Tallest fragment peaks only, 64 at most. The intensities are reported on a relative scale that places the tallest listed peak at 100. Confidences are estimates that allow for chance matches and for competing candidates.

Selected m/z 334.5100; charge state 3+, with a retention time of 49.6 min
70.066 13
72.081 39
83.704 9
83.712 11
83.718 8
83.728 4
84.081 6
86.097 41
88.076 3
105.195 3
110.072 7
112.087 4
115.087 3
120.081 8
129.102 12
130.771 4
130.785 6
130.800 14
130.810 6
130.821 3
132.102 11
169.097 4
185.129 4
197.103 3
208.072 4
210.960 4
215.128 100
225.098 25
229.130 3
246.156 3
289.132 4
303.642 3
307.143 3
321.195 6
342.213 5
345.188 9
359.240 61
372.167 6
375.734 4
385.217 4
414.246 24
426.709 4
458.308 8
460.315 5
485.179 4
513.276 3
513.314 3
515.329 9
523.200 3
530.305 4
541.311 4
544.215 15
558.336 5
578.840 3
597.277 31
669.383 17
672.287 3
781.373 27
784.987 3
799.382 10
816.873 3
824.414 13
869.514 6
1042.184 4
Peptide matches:
  SHFDGVRAL	99%
Modifications: none
Molecular formula: C44H68N14O13
Bonds covered: 7 of 8
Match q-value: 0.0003
Identified fragments: immonium V = 72.081, immonium L/I = 86.097, immonium H = 110.072, immonium R-NH3 = 112.087, immonium F = 120.081, y1 = 132.102, y2-H2O = 185.129, a2 = 197.103, b2 = 225.098, y3-NH3 = 342.213, y3 = 359.240, b3 = 372.167, b8-H2O(2+) = 426.709, y4 = 458.308, y5 = 515.329, b5 = 544.215, b7-H2O = 781.373, b7 = 799.382
Probably co-isolated: TRSPVKVTL/3 at m/z 334.21, with b3 = 345.188, y4 = 460.315, b5 = 541.311, b8 = 869.514

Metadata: The biological source of the sample is Homo sapiens. Sample conditions: material: lung tumor tissue; clinical group: non-small cell lung carcinoma; extract: MHC class I immunoprecipitation (W6/32), eluted peptides. Digestion enzyme: none used. For these measurements the instrument was orbitrap.